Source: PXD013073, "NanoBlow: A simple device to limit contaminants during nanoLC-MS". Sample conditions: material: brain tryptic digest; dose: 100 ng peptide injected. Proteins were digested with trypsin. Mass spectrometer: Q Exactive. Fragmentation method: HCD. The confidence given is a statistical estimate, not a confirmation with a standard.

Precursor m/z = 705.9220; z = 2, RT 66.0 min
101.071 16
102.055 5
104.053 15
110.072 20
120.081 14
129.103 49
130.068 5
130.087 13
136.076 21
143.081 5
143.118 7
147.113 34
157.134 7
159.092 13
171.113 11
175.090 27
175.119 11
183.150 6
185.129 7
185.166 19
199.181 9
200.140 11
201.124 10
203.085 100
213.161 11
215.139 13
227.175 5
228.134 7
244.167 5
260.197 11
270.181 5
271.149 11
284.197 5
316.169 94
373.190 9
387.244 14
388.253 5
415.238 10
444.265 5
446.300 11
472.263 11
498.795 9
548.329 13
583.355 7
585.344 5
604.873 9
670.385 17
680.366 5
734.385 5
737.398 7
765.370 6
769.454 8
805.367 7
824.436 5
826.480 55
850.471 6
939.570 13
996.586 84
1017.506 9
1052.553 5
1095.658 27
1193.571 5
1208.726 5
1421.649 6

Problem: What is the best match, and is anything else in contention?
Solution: {"MALVGLGVSHSVLK": "90%"}

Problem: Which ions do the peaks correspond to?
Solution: imm. M at 104.05 | imm. H at 110.07 | y1-H2O at 129.10 | y1-NH3 at 130.09 | int(GL-CO) at 143.12 | y1 at 147.11 | int(AL-CO) at 157.13 | int(GL) at 171.11 | a2 at 175.09 | int(AL) at 185.13 | int(LV-CO) at 185.17 | b2 at 203.09 | int(LV) at 213.16 | int(GLG) at 228.13 | y2 at 260.20 | int(LVG) at 270.18 | int(ALV) at 284.20 | b3 at 316.17 | a4 at 387.24 | b4 at 415.24 | a5 at 444.27 | y4 at 446.30 | b5 at 472.26 | y10^2 at 498.80 | y11^2 at 548.33 | y5 at 583.36 | b6 at 585.34 | y12^2 at 604.87 | y6 at 670.39 | y7 at 769.45 | y8 at 826.48 | y9 at 939.57 | y10 at 996.59 | b11 at 1052.55 | y11 at 1095.66 | y12 at 1208.73

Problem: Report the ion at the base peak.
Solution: That's b2 at m/z 203.085, in other words the first 2 residues (MA), charge 1+.